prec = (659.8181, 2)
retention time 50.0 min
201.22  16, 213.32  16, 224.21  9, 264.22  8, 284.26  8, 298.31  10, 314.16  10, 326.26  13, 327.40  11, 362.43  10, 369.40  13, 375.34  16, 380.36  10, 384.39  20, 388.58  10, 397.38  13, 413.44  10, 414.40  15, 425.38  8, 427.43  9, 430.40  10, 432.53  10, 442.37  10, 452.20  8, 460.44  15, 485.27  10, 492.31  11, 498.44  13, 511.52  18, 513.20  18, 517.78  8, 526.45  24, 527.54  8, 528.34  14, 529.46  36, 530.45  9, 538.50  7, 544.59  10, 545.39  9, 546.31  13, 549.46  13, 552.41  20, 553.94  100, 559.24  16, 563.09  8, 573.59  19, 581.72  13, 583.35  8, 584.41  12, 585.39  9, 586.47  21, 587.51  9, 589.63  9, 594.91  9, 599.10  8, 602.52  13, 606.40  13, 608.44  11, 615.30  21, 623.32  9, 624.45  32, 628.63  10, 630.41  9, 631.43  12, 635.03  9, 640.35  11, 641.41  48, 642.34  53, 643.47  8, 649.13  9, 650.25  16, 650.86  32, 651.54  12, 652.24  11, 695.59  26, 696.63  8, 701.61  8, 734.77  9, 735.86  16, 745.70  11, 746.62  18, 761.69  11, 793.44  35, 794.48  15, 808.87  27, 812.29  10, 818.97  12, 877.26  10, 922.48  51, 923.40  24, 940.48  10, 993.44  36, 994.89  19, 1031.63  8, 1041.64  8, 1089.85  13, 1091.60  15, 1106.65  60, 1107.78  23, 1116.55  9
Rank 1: LVLAEDEEMNR
Reliability: confident
Next best: n/a
PTMs: none; Elemental formula: C54H91N15O21S; Theoretical neutral mass: 1317.6235 Da; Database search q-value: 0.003; Measured neutral mass: 1317.622 Da
Assignments: 549.46 y4 | 793.44 y6 | 922.48 y7 | 993.44 y8 | 1106.65 y9 | 553.94 y9++ | 213.32 b2 | 326.26 b3 | 397.38 b4 | 526.45 b5 | 641.41 b6 | 298.31 a3 | 369.40 a4 | 650.86 precursor-H2O++ | 527.54 b5 M+1 | 794.48 y6 M+1 | 923.40 y7 M+1 | 1107.78 y9 M+1

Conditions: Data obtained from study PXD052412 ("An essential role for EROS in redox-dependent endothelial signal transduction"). The sample material stems from Homo sapiens. Conditions of this sample: strain: HUVEC; material: cells. Proteolysis was carried out with trypsin. The fragmentation method was CID, and the measurements were made on LTQ Orbitrap Elite. Expect fragment mass errors of up to 0.5 m/z.